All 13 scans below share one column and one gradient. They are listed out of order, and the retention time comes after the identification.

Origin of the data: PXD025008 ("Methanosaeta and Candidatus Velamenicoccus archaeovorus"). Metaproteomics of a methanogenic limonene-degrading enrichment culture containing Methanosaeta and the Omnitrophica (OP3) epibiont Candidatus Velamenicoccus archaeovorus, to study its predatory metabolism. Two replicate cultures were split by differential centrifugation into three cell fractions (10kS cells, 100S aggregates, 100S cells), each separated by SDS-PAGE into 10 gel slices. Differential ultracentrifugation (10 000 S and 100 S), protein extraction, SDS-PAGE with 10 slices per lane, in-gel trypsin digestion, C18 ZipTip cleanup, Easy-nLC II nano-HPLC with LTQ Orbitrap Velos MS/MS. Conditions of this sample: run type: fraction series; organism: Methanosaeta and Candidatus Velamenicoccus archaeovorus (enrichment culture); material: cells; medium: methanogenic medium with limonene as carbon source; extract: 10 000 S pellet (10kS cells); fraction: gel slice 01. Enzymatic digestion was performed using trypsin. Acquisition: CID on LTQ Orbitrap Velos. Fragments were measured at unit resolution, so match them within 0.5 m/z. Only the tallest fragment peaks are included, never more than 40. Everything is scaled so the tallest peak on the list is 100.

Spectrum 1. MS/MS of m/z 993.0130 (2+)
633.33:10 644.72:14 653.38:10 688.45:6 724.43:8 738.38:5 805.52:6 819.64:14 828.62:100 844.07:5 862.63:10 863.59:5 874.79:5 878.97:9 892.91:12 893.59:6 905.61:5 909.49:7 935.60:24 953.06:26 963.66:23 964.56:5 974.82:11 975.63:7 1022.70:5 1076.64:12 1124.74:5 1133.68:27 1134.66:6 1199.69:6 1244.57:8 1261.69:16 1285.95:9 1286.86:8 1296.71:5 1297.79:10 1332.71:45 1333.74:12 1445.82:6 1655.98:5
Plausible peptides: {"SIEPLIAQGLTTQDEVDR": "99%"}
Interpreted peaks: 633.33 y(5) | 653.38 b(6) | 724.43 b(7) | 819.64 y(15)-18^2+ | 828.62 y(15)^2+ | 862.63 y(7) | 863.59 y(7) isotope | 892.91 y(16)^2+ | 909.49 b(9) | 963.66 y(8) | 964.56 y(8) isotope | 1022.70 b(10) | 1076.64 y(9) | 1133.68 y(10) | 1134.66 y(10) isotope | 1244.57 y(11)-17 | 1261.69 y(11) | 1332.71 y(12) | 1333.74 y(12) isotope | 1445.82 y(13) | 1655.98 y(15)
Retention time: 57.1 min

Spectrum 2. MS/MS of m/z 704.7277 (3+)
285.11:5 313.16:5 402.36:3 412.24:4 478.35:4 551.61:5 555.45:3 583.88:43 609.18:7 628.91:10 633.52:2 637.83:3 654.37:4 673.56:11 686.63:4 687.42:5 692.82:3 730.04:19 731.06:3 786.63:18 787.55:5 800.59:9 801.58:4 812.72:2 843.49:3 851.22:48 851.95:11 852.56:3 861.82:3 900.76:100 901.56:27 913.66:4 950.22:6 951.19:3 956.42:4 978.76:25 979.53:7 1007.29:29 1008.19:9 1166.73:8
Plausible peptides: {"VGGVVEIIEDGRDGLLVFPK": "99%"}
Interpreted peaks: 313.16 b(4) | 412.24 b(5) | 551.61 y(10)^2+ | 609.18 y(11)^2+ | 654.37 b(7) | 673.56 y(12)^2+ | 730.04 y(13)^2+ | 786.63 y(14)^2+ | 851.22 y(15)^2+ | 852.56 b(17)-18^2+ | 861.82 b(17)^2+ | 900.76 y(16)^2+ | 950.22 y(17)^2+ | 978.76 y(18)^2+ | 1007.29 y(19)^2+
Retention time: 74.3 min

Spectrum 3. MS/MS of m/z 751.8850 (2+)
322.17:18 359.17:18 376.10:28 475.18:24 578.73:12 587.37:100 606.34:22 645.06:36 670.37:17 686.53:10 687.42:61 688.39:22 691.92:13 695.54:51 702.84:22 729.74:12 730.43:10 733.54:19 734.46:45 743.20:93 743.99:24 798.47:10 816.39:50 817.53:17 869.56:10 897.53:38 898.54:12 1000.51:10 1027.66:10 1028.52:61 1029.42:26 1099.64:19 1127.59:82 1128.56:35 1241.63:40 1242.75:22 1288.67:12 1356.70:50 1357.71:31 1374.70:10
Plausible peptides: {"ITDNSRPLMVNDK": "99%"}
Interpreted peaks: 359.17 y(3)-17 | 376.10 y(3) | 475.18 y(4) | 587.37 y(10)^2+ | 606.34 y(5) | 645.06 y(11)^2+ | 686.53 y(12)-18^2+ | 687.42 b(6) | 688.39 b(6) isotope | 695.54 y(12)^2+ | 743.20 prec-18^2+ | 798.47 y(7)-18 | 816.39 y(7) | 817.53 y(7) isotope | 897.53 b(8) | 898.54 b(8) isotope | 1000.51 a(9) | 1028.52 b(9) | 1029.42 b(9) isotope | 1099.64 a(10) | 1127.59 b(10) | 1128.56 b(10) isotope | 1241.63 b(11) | 1242.75 b(11) isotope | 1288.67 y(11) | 1356.70 b(12) | 1357.71 b(12) isotope
Retention time: 24.2 min

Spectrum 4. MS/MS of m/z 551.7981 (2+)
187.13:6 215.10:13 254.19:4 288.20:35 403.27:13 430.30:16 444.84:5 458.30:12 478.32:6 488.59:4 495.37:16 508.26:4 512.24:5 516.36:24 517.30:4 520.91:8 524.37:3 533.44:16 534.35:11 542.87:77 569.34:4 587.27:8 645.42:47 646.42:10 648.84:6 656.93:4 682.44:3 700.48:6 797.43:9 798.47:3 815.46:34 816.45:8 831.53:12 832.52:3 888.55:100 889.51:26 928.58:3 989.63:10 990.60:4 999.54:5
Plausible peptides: {"LTGWELDIR": "99%"}
Interpreted peaks: 187.13 a(2) | 215.10 b(2) | 254.19 b(3)-18 | 288.20 y(2) | 403.27 y(3) | 430.30 a(4) | 444.84 y(7)^2+ | 458.30 b(4) | 495.37 y(8)^2+ | 516.36 y(4) | 517.30 y(4) isotope | 542.87 prec-18^2+ | 569.34 b(5)-18 | 587.27 b(5) | 645.42 y(5) | 646.42 y(5) isotope | 682.44 b(6)-18 | 700.48 b(6) | 797.43 b(7)-18 | 815.46 b(7) | 816.45 b(7) isotope | 831.53 y(6) | 832.52 y(6) isotope | 888.55 y(7) | 889.51 y(7) isotope | 928.58 b(8) | 989.63 y(8) | 990.60 y(8) isotope
Retention time: 56.1 min

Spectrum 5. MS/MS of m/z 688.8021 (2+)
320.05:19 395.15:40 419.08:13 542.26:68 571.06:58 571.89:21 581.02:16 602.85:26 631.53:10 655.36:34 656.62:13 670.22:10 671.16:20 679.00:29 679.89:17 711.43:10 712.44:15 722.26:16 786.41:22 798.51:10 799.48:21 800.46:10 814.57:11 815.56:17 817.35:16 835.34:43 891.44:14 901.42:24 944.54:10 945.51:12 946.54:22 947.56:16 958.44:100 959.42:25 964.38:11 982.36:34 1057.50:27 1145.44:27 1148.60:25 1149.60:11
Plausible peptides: {"GDM[+15.9949]VGDMLFYGR": "99%"}
Interpreted peaks: 320.05 b(3) | 395.15 y(3) | 419.08 b(4) | 542.26 y(4) | 602.85 y(10)^2+ | 655.36 y(5) | 722.26 b(7) | 786.41 y(6) | 817.35 b(8)-18 | 835.34 b(8) | 901.42 y(7) | 958.44 y(8) | 959.42 y(8) isotope | 964.38 b(9)-18 | 982.36 b(9) | 1057.50 y(9) | 1145.44 b(10)
Retention time: 57.6 min

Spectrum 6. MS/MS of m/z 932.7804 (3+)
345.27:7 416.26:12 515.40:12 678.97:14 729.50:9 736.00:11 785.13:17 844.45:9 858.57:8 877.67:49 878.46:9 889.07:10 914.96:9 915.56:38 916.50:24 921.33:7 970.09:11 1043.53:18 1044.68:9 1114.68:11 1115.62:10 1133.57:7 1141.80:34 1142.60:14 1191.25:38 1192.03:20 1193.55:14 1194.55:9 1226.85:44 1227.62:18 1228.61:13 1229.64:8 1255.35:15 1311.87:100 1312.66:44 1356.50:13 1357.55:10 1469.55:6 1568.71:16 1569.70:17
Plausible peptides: {"NPGNGDAAFYGEYLVNAQGEDVVAGIR": "99%"}
Interpreted peaks: 345.27 y(3) | 416.26 y(4) | 515.40 y(5) | 678.97 b(13)^2+ | 729.50 y(7) | 785.13 b(15)^2+ | 844.45 b(9) | 858.57 y(8) | 877.67 b(17)^2+ | 915.56 y(9) | 916.50 y(9) isotope | 970.09 b(19)^2+ | 1043.53 y(10) | 1044.68 y(10) isotope | 1114.68 y(11) | 1141.80 b(22)^2+ | 1191.25 b(23)^2+ | 1193.55 b(12) | 1194.55 b(12) isotope | 1226.85 b(24)^2+ | 1255.35 b(25)^2+ | 1311.87 b(26)^2+ | 1356.50 b(13) | 1357.55 b(13) isotope | 1469.55 b(14) | 1568.71 b(15) | 1569.70 b(15) isotope
Retention time: 67.8 min

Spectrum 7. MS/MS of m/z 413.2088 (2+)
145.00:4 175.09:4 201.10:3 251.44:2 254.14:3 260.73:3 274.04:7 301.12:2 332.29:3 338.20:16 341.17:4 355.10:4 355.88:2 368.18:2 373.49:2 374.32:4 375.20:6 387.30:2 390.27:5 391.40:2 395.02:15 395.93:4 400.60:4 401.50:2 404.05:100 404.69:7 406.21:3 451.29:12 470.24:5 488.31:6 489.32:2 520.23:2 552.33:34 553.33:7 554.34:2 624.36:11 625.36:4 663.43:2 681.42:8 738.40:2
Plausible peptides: {"SGETIYR": "99%"}
Interpreted peaks: 145.00 b(2) | 175.09 y(1) | 274.04 b(3) | 338.20 y(2) | 341.17 y(5)^2+ | 375.20 b(4) | 404.05 prec-18^2+ | 451.29 y(3) | 470.24 b(5)-18 | 488.31 b(5) | 489.32 b(5) isotope | 552.33 y(4) | 553.33 y(4) isotope | 681.42 y(5)
Retention time: 15.8 min

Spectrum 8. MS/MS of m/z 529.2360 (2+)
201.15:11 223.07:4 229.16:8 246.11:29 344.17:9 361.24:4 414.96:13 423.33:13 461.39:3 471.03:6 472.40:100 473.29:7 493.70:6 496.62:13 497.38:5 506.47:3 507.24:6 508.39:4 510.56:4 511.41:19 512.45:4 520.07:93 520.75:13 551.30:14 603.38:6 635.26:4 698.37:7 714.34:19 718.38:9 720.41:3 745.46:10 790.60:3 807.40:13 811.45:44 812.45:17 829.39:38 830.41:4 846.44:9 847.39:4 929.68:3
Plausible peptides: {"DLDYQTM[+15.9949]R": "95%"}
Interpreted peaks: 201.15 a(2) | 229.16 b(2) | 344.17 b(3) | 423.33 y(3) | 507.24 b(4) | 520.07 prec-18^2+ | 551.30 y(4) | 635.26 b(5) | 714.34 y(5) | 718.38 b(6)-18 | 829.39 y(6) | 830.41 y(6) isotope
Retention time: 23.5 min

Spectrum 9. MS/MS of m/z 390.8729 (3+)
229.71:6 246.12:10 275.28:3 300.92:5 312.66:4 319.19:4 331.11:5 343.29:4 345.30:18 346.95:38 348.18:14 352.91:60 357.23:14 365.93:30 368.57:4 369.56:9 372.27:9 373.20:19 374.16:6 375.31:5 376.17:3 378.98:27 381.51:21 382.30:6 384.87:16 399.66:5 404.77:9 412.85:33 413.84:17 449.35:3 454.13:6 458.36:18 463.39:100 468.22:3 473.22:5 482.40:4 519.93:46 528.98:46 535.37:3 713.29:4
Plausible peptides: {"GGMTSHAALVAR": "99%"}
Interpreted peaks: 229.71 y(4)^2+ | 246.12 y(2) or b(3) | 300.92 y(6)^2+ | 345.30 y(3) | 346.95 b(4) | 352.91 y(10)^3+ | 357.23 b(8)^2+ | 369.56 y(7)^2+ | 384.87 prec-18^3+ | 412.85 y(8)^2+ | 458.36 y(4) | 463.39 y(9)^2+ or b(10)^2+ | 519.93 y(10)-18^2+ | 528.98 y(10)^2+ | 713.29 b(8)
Retention time: 18.5 min

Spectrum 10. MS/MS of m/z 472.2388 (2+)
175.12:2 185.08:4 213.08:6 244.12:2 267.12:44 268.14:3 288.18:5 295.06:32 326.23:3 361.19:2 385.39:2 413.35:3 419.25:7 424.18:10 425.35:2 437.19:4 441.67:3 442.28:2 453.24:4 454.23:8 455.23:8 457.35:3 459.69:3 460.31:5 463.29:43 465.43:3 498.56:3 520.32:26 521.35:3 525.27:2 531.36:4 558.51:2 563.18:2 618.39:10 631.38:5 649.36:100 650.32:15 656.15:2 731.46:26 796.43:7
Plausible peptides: {"FFETMLR": "99%"}
Interpreted peaks: 175.12 y(1) | 267.12 a(2) | 288.18 y(2) | 295.06 b(2) | 419.25 y(3) | 424.18 b(3) | 425.35 b(3) isotope | 463.29 prec-18^2+ | 520.32 y(4) | 521.35 y(4) isotope | 525.27 b(4) | 631.38 y(5)-18 | 649.36 y(5) | 650.32 y(5) isotope | 656.15 b(5) | 796.43 y(6)
Retention time: 51.6 min

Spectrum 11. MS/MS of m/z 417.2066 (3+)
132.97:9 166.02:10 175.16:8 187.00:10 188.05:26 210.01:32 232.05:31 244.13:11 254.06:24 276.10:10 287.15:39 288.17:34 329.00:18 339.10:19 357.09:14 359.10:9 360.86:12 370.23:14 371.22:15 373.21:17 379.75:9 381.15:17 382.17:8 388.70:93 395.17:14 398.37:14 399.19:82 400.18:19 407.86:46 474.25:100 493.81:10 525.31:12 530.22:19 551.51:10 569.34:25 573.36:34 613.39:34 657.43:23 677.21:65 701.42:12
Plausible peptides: {"DADDIFVGEIR": "99%"}
Interpreted peaks: 175.16 y(1) | 187.00 b(2) | 287.15 y(5)^2+ | 288.17 y(2) | 339.10 b(6)^2+ | 360.86 y(6)^2+ | 379.75 b(7)-18^2+ | 388.70 b(7)^2+ | 399.19 y(3)-18 or b(4)-18 | 474.25 y(4) | 530.22 b(5) | 573.36 y(5) | 677.21 b(6)
Retention time: 57.3 min

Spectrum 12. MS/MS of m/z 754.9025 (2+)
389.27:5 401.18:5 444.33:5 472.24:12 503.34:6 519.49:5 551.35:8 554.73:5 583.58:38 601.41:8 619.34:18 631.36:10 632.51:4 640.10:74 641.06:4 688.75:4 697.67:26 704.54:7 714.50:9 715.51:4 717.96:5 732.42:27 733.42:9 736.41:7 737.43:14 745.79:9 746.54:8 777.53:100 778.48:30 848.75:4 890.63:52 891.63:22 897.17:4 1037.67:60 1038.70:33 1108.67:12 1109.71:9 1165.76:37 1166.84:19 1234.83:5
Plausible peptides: {"DDIGAFLPEYLKK": "99%"}
Interpreted peaks: 389.27 y(6)^2+ | 401.18 b(4) | 444.33 a(5) | 472.24 b(5) | 519.49 y(8)^2+ | 551.35 y(4) | 583.58 y(10)^2+ | 601.41 b(6)-18 | 619.34 b(6) | 640.10 y(11)^2+ | 697.67 y(12)^2+ | 714.50 b(7)-18 | 715.51 b(7)-18 isotope | 732.42 b(7) | 733.42 b(7) isotope | 745.79 prec-18^2+ | 777.53 y(6) | 778.48 y(6) isotope | 890.63 y(7) | 891.63 y(7) isotope | 1037.67 y(8) | 1038.70 y(8) isotope | 1108.67 y(9) | 1109.71 y(9) isotope | 1165.76 y(10) | 1166.84 y(10) isotope | 1234.83 b(11)
Retention time: 63.5 min

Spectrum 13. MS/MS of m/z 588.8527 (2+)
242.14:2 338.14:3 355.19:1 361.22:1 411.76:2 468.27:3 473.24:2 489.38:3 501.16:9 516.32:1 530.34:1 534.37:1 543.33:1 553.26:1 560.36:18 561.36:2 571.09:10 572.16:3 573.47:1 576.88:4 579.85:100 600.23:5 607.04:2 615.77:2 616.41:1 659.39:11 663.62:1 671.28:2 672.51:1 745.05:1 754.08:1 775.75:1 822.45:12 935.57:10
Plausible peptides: {"QIIYVAQTLK": "99%"}
Interpreted peaks: 338.14 b(3)-17 | 361.22 y(3) | 468.27 y(8)^2+ | 489.38 y(4) | 501.16 b(4)-17 | 560.36 y(5) | 561.36 y(5) isotope | 579.85 prec-18^2+ | 600.23 b(5)-17 | 659.39 y(6) | 671.28 b(6)-17 | 822.45 y(7) | 935.57 y(8)
Retention time: 40.1 min